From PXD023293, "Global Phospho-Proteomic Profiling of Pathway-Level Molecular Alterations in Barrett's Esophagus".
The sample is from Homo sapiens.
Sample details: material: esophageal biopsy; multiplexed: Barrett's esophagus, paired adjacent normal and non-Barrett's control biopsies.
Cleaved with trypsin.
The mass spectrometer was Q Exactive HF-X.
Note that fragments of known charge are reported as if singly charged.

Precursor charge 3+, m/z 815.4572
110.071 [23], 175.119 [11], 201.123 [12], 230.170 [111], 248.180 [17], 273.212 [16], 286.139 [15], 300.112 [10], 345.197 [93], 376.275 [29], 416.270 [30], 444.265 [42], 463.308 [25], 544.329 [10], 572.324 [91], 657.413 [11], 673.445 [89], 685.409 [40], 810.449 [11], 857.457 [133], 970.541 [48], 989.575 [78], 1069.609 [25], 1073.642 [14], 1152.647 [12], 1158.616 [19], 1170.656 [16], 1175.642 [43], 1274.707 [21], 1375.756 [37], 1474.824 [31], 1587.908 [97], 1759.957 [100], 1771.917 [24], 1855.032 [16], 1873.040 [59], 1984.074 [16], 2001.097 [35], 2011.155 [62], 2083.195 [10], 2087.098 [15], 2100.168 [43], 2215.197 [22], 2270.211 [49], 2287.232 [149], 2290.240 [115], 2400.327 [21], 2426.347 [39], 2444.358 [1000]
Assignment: [TMT6plex]-DVQIGDIVTVGEC[Carbamidomethyl]RPLSK[TMT6plex]
ID confidence: 99%
Precursor error: -0.5 ppm
Share of listed intensity explained: 81%
Protein match: Small ribosomal subunit protein uS17 (RPS11, P62280)
Organism: Homo sapiens
Fragment annotation:
110.071 [23] = ?, 175.119 [11] = ?, 201.123 [12] = int(VT), 230.170 [111] = intact tag, 248.180 [17] = ?, 273.212 [16] = ?, 286.139 [15] = int(IGD), 300.112 [10] = ?, 345.197 [93] = b1, 376.275 [29] = y1, 416.270 [30] = a2, 444.265 [42] = b2, 463.308 [25] = y2, 544.329 [10] = a3, 572.324 [91] = b3, 657.413 [11] = a4, 673.445 [89] = y4, 685.409 [40] = b4, 810.449 [11] = ?, 857.457 [133] = b6, 970.541 [48] = b7, 989.575 [78] = y6, 1069.609 [25] = b8, 1073.642 [14] = ?, 1152.647 [12] = b9-H2O, 1158.616 [19] = y8-NH3, 1170.656 [16] = b9, 1175.642 [43] = y8, 1274.707 [21] = y9, 1375.756 [37] = y10, 1474.824 [31] = y11, 1587.908 [97] = y12, 1759.957 [100] = y14, 1771.917 [24] = b14, 1855.032 [16] = y15-H2O, 1873.040 [59] = y15, 1984.074 [16] = y16-NH3, 2001.097 [35] = y16, 2011.155 [62] = ?, 2083.195 [10] = ?, 2087.098 [15] = ?, 2100.168 [43] = y17, 2215.197 [22] = ?, 2270.211 [49] = ?, 2287.232 [149] = ?, 2290.240 [115] = ?, 2400.327 [21] = ?, 2426.347 [39] = ?, 2444.358 [1000] = precursor